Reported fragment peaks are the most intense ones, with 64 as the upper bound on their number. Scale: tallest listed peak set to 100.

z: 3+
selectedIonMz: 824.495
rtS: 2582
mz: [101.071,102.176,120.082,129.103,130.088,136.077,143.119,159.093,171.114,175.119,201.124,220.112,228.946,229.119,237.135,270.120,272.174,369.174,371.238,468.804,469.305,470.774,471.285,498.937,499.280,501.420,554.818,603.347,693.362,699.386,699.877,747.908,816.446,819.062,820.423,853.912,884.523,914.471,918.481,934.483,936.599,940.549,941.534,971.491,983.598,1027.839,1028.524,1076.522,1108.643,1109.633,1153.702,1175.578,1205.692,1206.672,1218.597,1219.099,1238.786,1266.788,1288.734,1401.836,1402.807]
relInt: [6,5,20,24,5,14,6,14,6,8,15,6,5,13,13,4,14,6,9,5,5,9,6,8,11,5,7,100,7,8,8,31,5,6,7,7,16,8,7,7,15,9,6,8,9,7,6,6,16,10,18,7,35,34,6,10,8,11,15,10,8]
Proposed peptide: VGLPKFLEVIGLPPAPQMIKAPR [90%]
Mods: none
Formula: C117H195N29O27S
Theoretical neutral mass: 2470.4498 Da
Intensity explained: 48%
Bond coverage: 8 of 22
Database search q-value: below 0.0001
Observed mass: 2470.463 Da
Order not shown by the fragments: V1-E8, I10-G11, P14-A15, P16-A21
Identified fragments: y11++ at 603.35, y11+ at 1205.69, a2+ at 129.10, imm. F at 120.08, b11+ at 1153.70, y10+ at 1108.64, b8+ at 884.52, int. EV-CO at 201.12, y2+ at 272.17, int. EV at 229.12, b12+ at 1266.79, y8++ at 470.77, y8+ at 940.55, b9+ at 983.60, a12+ at 1238.79, y1+ at 175.12, y10++ at 554.82, int. GL at 171.11, imm. Q at 101.07, int. GL-CO at 143.12

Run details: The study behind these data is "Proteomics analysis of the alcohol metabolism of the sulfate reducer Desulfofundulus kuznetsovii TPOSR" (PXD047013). This one is from Desulfofundulus sp. TPOSR. The sample: strain: TPOSR (DSM 110707); genome: GCF_011393055.1; material: cells; treatment: lactate (20 mM) as electron donor; time: mid-exponential phase. Enzymatic digestion was performed using trypsin. Tandem mass spectra were obtained on Orbitrap Exploris 480 by means of HCD fragmentation.